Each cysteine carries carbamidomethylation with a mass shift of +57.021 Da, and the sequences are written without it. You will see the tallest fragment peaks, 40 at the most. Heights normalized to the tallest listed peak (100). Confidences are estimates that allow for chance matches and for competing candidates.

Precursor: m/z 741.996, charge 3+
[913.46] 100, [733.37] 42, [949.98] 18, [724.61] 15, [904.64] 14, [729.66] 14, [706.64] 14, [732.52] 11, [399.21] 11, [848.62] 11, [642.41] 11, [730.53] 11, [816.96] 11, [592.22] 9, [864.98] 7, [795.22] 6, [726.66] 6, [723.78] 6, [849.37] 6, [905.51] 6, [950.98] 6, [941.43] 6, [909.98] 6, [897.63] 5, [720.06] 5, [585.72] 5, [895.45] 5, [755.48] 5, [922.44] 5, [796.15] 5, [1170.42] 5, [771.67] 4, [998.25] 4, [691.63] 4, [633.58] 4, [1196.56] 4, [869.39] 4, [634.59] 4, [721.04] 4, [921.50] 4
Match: ANNVPWCVIGDENYGEGSSR
Estimated probability: 0.99
Modified residues: only the fixed ones
Elemental formula: C93H138N28O34S
Explained intensity: 47%
Bond coverage: 9 of 19
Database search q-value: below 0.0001
Order not fixed by the main ion series: A1-V4, W6-V8, G10-D11, G15-E16, G17-R20
Annotation: b4+ = 399.21; y11++ = 585.72; y6+ = 592.22; y12++ = 642.41; y7+ = 755.48; b14++ = 816.96; y15++ = 864.98; y8+ = 869.39; y16-H2O++ = 904.64; b16++ = 909.98; y16++ = 913.46; b8+ = 941.43; y9+ = 998.25; y11+ = 1170.42

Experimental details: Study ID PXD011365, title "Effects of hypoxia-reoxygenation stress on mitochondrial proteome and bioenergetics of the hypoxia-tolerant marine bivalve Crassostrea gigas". The sample under study is from Magallana gigas. Conditions of this sample: material: gill mitochondria; extract: phosphoprotein-enriched mitochondrial proteins. Digest: trypsin. For these spectra the fragmentation method was CID. Low-resolution MS/MS; allow 0.5 m/z on fragment masses.